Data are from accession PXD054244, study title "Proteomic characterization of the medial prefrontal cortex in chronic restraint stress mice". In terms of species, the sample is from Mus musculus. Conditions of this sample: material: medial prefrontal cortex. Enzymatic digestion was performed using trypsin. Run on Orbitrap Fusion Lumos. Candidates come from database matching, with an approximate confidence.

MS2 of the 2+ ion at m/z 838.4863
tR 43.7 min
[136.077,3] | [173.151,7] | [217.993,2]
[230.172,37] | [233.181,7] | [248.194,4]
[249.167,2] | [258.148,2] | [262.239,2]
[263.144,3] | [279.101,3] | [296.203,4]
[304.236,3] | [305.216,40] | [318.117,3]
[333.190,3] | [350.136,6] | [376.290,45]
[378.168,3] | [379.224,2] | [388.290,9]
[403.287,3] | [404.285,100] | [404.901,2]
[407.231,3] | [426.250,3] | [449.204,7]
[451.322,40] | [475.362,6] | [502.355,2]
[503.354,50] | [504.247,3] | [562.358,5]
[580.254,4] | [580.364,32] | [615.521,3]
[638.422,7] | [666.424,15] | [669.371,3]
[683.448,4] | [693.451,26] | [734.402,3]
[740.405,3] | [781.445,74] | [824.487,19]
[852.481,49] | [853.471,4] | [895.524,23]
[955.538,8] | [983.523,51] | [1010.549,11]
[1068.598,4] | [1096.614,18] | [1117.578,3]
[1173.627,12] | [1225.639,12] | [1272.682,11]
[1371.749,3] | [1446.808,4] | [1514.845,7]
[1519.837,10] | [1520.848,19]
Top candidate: [+304.2071]-VVYDAMIEK[+304.2071]
ID confidence: near certain
Lower-ranked matches: n/a
Modifications: a TMTpro tag on the N-terminus and a TMTpro tag on K9
Molecular formula: C64[13C]14H128N12[15N]4O21S
Calculated mass: 1674.9512 Da
Precursor mass error: +4.1 ppm
Explained intensity: 78%
Cleavages seen: 8 of 8
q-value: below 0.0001
From protein: Receptor-type tyrosine-protein phosphatase zeta (Ptprz1, B9EKR1)
Organism: Mus musculus
Neutral mass: 1674.958 Da
Order not shown by the fragments: none
Peak labels:
[136.077,3] "Y immonium" | [173.151,7] "none" | [217.993,2] "none"
[230.172,37] "none" | [233.181,7] "none" | [248.194,4] "none"
[249.167,2] "none" | [258.148,2] "none" | [262.239,2] "none"
[263.144,3] "none" | [279.101,3] "internal-YD" | [296.203,4] "none"
[304.236,3] "none" | [305.216,40] "cleaved tag" | [318.117,3] "none"
[333.190,3] "none" | [350.136,6] "internal-YDA" | [376.290,45] "a1"
[378.168,3] "internal-VYD" | [379.224,2] "none" | [388.290,9] "none"
[403.287,3] "none" | [404.285,100] "b1" | [404.901,2] "none"
[407.231,3] "none" | [426.250,3] "none" | [449.204,7] "internal-VYDA"
[451.322,40] "y1" | [475.362,6] "a2" | [502.355,2] "none"
[503.354,50] "b2" | [504.247,3] "none" | [562.358,5] "y2-H2O"
[580.254,4] "none" | [580.364,32] "y2" | [615.521,3] "none"
[638.422,7] "a3" | [666.424,15] "b3" | [669.371,3] "none"
[683.448,4] "none" | [693.451,26] "y3" | [734.402,3] "none"
[740.405,3] "none" | [781.445,74] "b4" | [824.487,19] "y4"
[852.481,49] "b5" | [853.471,4] "none" | [895.524,23] "y5"
[955.538,8] "none" | [983.523,51] "b6" | [1010.549,11] "y6"
[1068.598,4] "none" | [1096.614,18] "b7" | [1117.578,3] "none"
[1173.627,12] "y7" | [1225.639,12] "b8" | [1272.682,11] "y8"
[1371.749,3] "none" | [1446.808,4] "none" | [1514.845,7] "none"
[1519.837,10] "none" | [1520.848,19] "none"